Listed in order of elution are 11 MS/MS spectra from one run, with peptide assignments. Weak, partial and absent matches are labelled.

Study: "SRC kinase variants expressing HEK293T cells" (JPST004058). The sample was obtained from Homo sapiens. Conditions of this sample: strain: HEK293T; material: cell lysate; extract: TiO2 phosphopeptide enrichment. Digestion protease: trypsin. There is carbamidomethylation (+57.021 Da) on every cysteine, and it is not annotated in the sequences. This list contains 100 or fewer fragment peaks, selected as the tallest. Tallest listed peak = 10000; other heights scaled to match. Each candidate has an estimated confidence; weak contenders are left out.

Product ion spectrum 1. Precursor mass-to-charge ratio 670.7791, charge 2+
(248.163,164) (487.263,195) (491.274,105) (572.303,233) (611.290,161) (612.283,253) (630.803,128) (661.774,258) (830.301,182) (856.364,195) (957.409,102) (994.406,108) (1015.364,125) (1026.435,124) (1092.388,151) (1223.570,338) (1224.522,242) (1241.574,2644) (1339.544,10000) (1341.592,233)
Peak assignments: -
Proposed peptide: no peptide assigned

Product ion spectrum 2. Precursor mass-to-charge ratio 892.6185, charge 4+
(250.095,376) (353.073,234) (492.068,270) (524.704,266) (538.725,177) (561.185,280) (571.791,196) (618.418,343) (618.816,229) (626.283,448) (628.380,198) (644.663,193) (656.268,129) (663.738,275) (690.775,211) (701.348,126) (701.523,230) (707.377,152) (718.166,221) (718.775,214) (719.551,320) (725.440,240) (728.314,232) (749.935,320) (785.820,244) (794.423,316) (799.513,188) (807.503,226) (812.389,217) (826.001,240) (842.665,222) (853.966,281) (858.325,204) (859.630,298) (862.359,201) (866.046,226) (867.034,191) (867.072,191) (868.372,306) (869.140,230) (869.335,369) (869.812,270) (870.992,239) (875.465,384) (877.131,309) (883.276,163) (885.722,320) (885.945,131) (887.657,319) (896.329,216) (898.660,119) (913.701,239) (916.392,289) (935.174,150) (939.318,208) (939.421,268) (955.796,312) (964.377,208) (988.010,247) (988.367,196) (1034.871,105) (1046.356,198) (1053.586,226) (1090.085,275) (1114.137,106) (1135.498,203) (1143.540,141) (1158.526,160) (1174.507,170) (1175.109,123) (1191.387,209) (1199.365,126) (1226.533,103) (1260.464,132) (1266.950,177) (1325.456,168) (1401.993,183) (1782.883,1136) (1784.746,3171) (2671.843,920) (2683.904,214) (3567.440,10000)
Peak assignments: -
Proposed peptide: unassigned

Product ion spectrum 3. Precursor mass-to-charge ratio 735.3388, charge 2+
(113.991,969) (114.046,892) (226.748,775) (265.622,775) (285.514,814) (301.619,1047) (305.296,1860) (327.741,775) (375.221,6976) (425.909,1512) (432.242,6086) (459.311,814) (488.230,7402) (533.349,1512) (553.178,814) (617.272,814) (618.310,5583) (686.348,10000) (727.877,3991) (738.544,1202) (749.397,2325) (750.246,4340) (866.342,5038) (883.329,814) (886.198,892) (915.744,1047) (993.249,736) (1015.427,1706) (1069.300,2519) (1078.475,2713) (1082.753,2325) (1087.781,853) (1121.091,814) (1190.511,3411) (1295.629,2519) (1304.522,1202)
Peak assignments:
mz,ion
618.310,y6
686.348,precursor-H3PO4^2
1078.475,b8
Proposed peptide: KWQELS(ph)PETSGK [40%]; else something unlisted [60%]

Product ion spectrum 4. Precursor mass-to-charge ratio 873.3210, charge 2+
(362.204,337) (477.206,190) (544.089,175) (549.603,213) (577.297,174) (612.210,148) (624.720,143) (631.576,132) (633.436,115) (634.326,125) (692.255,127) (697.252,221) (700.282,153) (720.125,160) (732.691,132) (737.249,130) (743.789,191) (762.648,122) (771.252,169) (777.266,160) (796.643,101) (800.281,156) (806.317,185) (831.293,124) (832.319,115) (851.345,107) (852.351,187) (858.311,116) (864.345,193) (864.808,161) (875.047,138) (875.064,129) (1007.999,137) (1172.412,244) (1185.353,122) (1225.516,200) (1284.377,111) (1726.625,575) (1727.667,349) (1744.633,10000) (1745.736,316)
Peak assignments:
mz,ion
362.204,y3
577.297,y5
634.326,y6
700.282,y13-H3PO4^2
800.281,b14^2
864.808,precursor-NH3^2
Proposed peptide: (pyro)-QHAFS(ph)SHS(ph)SGSQSQK [15%]; else (pyro)-QHAFSS(ph)HS(ph)SGSQSQK [10%]; else (pyro)-QHAFS(ph)SHSS(ph)GSQSQK [10%]; else (pyro)-QHAFSSHS(ph)S(ph)GSQSQK [10%]; else something unlisted [55%]

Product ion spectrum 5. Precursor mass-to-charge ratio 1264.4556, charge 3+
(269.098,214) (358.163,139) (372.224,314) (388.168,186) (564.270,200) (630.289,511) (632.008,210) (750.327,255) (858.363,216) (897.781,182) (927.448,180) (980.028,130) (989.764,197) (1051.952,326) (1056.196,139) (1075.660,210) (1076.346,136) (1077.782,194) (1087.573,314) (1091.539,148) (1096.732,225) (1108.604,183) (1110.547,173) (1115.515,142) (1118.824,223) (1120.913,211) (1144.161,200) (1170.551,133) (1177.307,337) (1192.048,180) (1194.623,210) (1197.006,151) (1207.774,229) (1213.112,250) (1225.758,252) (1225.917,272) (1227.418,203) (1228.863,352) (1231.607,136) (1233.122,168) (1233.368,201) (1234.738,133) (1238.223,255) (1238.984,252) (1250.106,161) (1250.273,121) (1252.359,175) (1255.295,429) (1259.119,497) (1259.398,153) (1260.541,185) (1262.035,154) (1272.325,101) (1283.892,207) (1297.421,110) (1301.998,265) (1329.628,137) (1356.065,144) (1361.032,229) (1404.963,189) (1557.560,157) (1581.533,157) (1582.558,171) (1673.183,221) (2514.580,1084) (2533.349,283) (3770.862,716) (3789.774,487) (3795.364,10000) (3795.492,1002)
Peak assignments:
mz,ion
388.168,b4
630.289,b6
1118.824,y18^2
1197.006,b21^2
1297.421,y21^2
1581.533,y26^2
Proposed peptide: MAGQEIPEEGREVEEFSEDDDEDDS(ph)DDS(ph)EAEK [30%]; else MAGQEIPEEGREVEEFS(ph)EDDDEDDSDDS(ph)EAEK [15%]; else MAGQEIPEEGREVEEFS(ph)EDDDEDDS(ph)DDSEAEK [10%]; else something unlisted [45%]

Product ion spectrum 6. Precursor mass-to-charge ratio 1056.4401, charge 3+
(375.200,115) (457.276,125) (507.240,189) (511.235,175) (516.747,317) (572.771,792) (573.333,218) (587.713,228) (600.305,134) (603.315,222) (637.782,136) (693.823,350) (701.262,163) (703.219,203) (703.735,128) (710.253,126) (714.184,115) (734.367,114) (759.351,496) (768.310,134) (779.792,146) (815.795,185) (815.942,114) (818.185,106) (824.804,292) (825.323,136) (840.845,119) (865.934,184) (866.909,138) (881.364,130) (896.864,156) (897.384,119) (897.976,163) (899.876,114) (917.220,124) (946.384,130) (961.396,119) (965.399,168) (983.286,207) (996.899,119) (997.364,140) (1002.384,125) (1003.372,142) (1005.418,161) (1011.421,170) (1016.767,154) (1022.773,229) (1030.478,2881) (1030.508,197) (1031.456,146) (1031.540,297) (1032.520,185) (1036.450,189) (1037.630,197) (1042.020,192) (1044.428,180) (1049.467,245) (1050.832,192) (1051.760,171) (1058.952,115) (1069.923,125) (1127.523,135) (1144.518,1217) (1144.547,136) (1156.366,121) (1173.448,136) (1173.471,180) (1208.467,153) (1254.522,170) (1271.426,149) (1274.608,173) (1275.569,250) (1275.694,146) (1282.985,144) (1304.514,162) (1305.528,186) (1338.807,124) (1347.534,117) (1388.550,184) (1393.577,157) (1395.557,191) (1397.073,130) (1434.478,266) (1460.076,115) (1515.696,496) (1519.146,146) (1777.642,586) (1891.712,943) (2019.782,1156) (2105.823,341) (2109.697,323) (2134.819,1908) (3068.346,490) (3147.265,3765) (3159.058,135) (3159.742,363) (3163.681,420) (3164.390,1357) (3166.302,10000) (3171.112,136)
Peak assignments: -
Proposed peptide: unidentified

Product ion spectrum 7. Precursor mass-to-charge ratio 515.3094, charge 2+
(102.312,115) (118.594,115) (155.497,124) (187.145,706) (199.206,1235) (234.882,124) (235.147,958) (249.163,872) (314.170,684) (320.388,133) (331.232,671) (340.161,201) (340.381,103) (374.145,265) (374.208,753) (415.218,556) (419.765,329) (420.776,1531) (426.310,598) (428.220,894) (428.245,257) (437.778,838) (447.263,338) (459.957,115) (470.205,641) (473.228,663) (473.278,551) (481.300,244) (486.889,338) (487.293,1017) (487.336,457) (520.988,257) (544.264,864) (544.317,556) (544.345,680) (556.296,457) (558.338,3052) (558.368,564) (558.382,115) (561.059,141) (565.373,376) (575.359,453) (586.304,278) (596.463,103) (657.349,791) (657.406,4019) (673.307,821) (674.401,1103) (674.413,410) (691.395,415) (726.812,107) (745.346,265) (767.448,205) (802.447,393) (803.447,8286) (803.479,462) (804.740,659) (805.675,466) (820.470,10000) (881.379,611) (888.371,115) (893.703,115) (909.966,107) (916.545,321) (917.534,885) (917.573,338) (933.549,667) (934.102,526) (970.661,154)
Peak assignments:
mz,ion
331.232,y3
586.304,b5
674.413,y6
803.447,y7
916.545,y8
Proposed peptide: IIEETLALK [30%]; else something unlisted [70%]

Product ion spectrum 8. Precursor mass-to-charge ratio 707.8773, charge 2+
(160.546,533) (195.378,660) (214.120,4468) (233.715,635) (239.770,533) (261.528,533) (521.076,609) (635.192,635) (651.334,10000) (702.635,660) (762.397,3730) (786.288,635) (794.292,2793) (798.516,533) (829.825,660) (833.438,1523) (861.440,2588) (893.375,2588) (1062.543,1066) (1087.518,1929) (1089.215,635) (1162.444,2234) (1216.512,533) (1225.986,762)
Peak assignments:
mz,ion
214.120,int(AAA)
651.334,y14^2
762.397,y7
833.438,y8
1062.543,y11
Proposed peptide: IPAASAAAMNLASAR [80%]; else something unlisted [20%]

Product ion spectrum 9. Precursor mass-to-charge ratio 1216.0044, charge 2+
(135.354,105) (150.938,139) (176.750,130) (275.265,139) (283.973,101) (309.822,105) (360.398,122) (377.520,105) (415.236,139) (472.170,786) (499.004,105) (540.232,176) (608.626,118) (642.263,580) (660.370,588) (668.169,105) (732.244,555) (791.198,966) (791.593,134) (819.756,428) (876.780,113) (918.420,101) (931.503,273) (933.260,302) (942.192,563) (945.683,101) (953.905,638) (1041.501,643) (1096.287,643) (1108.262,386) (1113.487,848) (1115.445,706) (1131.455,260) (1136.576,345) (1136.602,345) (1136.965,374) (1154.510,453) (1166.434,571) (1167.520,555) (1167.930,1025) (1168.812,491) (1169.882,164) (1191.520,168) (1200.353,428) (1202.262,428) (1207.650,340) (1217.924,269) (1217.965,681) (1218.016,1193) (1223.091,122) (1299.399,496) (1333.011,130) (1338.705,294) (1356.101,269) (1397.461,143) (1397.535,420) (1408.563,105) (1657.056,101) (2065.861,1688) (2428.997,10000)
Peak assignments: -
Proposed peptide: unknown

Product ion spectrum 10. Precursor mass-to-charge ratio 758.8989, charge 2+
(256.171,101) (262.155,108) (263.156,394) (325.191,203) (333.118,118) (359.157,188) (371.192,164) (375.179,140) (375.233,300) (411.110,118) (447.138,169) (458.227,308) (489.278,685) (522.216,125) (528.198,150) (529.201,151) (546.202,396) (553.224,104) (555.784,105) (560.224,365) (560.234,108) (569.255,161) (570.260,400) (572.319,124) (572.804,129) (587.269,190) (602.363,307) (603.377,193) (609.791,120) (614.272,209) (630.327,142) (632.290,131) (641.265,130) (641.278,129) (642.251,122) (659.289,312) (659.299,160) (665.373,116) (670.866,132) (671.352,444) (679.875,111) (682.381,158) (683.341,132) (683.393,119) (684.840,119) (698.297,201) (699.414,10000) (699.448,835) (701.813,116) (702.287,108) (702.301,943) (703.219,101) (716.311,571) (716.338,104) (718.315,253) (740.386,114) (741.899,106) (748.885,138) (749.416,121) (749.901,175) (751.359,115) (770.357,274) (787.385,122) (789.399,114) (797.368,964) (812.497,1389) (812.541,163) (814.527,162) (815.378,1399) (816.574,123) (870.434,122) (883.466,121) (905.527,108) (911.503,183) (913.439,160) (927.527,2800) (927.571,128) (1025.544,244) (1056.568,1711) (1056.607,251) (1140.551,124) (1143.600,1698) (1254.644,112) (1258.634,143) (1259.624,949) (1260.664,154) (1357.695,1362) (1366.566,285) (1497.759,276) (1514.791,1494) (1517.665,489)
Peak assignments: -
Proposed peptide: unidentified

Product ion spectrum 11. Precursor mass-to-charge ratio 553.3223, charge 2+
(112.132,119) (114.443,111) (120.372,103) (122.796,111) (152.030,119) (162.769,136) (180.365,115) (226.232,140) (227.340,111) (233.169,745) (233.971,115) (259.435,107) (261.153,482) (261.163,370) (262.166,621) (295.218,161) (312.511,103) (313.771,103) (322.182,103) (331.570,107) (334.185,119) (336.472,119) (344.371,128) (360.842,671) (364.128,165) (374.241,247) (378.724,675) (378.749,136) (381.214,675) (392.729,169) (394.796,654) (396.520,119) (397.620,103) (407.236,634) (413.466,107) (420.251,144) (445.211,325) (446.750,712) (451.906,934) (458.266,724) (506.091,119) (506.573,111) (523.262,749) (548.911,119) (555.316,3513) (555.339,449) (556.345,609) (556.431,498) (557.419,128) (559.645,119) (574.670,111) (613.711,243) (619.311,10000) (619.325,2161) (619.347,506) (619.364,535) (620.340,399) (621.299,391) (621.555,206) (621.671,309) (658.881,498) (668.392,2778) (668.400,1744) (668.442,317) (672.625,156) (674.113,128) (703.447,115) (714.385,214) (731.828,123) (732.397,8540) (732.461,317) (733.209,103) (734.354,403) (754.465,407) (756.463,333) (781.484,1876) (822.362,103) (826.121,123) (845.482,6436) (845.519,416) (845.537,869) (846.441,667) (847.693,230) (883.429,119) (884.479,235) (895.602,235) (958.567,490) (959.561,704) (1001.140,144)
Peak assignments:
mz,ion
233.169,a2
261.163,b2
374.241,b3
407.236,y3
555.316,y5-CH4SO
619.311,y5
668.400,y6-CH4SO
714.385,y6-H2O
732.397,y6
781.484,y7-CH4SO
845.482,y7
846.441,b7
958.567,y8
Proposed peptide: FLILPDM(ox)LK [65%]; else something unlisted [35%]